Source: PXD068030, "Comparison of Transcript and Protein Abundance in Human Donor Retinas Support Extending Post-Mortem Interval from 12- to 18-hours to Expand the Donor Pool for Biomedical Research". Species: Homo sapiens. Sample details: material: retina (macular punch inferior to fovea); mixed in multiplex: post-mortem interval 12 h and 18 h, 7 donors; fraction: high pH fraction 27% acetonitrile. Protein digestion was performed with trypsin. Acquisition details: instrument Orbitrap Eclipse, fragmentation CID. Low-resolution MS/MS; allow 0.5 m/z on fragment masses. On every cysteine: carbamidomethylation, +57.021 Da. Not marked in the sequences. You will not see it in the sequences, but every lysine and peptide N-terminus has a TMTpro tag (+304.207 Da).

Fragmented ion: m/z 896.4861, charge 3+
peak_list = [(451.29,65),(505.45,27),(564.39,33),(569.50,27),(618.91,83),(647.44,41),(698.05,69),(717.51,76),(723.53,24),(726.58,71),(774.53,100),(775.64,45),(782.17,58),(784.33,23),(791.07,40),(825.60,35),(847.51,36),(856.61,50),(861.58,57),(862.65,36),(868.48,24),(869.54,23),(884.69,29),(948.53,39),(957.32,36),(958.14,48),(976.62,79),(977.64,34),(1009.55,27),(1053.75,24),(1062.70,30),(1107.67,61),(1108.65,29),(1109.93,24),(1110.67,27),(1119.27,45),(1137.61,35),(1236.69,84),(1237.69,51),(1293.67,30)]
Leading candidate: AIDIYEQVGTN(deam)AMDSPLLK (prob. 85%)
Intensity explained: 79%
Bonds covered: 10 of 18
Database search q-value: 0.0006
Source protein: Alpha-soluble NSF attachment protein (NAPA, P54920)
Fragment ions:
- y1+, 451.29
- b6++, 505.45
- y2+, 564.39
- b7++, 569.50
- y9++ or b9++, 647.44
- y10++ or b10++, 698.05
- b4+, 717.51
- y11++, 726.58
- y4+, 774.53
- y4+ isotope, 775.64
- b12++, 791.07
- b13-H2O++, 847.51
- b13++, 856.61
- y5+, 861.58
- y5+ isotope, 862.65
- b15-H2O++, 948.53
- b15++, 957.32
- y6+, 976.62
- y6+ isotope, 977.64
- b6+, 1009.55
- b17-H2O++, 1053.75
- b17++, 1062.70
- y7+, 1107.67
- y7+ isotope, 1108.65
- b18-H2O++, 1109.93
- b18++, 1119.27
- b7+, 1137.61
- b8+, 1236.69
- b8+ isotope, 1237.69
- y9+ or b9+, 1293.67